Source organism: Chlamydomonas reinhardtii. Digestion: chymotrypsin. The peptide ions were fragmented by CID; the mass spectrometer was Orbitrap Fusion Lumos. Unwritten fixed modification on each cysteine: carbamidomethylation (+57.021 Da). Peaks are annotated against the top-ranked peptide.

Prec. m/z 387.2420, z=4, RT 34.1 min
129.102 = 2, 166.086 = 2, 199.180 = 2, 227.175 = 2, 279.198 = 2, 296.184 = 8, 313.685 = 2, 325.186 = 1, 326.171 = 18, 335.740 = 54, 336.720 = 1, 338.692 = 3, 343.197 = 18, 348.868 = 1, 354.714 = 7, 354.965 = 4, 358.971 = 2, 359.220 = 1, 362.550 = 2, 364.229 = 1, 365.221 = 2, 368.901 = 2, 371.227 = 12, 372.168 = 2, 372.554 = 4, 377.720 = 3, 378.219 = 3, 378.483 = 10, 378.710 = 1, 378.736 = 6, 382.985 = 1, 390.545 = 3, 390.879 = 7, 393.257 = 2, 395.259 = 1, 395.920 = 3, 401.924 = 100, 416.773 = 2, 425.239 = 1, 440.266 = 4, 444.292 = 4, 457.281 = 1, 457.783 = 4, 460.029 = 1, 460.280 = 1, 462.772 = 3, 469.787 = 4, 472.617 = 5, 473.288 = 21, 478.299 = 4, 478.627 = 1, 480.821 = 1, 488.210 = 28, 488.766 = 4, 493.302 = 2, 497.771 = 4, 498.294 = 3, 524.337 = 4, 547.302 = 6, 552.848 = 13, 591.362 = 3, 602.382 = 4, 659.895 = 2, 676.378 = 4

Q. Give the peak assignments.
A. y4 (444.292); y5 +F (591.362); y5++ (296.184); y7++ +IK (416.773); y8++ +K (480.821); y9++ +S (524.337); y10++ +G (552.848); y10+++ (368.901); y11++ +V (602.382); y11+++ (401.924); y12++ +D (659.895); y12+++ (440.266); y13+++ +V (473.288); b3 +KVD (343.197); b9++ (478.299); b3-H2O (325.186); b3-NH3 (326.171); b4-NH3 (425.239); b9-NH3++ (469.787); parent-NH3++++ (382.985)

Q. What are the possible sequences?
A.
  KVDVGSKIKFGRVL: 99%

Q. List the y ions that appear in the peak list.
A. y4, y5, y7, y8, y9, y10, y11, y12 and y13.

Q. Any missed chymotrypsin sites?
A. Yes: after F10 (1 in all).

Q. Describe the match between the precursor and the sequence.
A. Computed m/z 387.2423, giving -0.9 ppm error.